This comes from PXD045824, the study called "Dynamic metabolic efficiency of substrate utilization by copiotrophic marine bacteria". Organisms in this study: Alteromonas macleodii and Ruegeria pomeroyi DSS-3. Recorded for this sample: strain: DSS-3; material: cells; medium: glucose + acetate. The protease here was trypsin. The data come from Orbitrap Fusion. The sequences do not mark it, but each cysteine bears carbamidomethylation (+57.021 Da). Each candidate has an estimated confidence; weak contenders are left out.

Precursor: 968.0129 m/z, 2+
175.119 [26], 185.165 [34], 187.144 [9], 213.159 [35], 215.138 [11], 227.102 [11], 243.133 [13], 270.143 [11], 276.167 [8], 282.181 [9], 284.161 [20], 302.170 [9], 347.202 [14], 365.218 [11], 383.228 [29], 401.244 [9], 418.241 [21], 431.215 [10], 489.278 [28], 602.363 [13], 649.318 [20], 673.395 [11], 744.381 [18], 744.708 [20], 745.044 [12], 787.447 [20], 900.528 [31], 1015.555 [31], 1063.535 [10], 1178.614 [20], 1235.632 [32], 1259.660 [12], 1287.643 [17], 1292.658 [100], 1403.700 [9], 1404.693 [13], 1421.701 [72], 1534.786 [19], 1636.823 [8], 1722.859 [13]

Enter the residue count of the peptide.
The peptide is 19 residues long.

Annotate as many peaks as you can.
175.119 (y1 +R); 276.167 (y2 +T); 347.202 (y3 +A); 418.241 (y4 +A); 489.278 (y5 +A); 602.363 (y6 +L); 673.395 (y7 +A); 787.447 (y8 +N); 900.528 (y9 +L); 1015.555 (y10 +D); 1178.614 (y11 +Y); 1235.632 (y12 +G); 1292.658 (y13 +G); 1421.701 (y14 +E); 1534.786 (y15 +L); 1722.859 (y17 +ST); 213.159 (b2 +IV); 401.244 (b4 +ST); 1403.700 (y14-H2O); 282.181 (b3-H2O); 383.228 (b4-H2O); 185.165 (a2); 187.144 (int. TL-CO); 215.138 (int. TL); 243.133 (int. LE); 284.161 (int. STL-H2O); 302.170 (int. STL); 431.215 (int. STLE); 1404.693 (y14-H2O iso1)

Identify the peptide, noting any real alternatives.
IVSTLEGGYDLNALAAATR, secure

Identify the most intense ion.
The ion y13 accounts for m/z 1292.658: the last 13 residues (GGYDLNALAAATR), charge 1+.

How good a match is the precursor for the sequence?
The computed m/z is 968.0127; the error is therefore +0.2 ppm.

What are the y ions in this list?
y1, y2, y3, y4, y5, y6, y7, y8, y9, y10, y11, y12, y13, y14, y15 and y17.

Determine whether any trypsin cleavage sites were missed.
Missed sites: 0.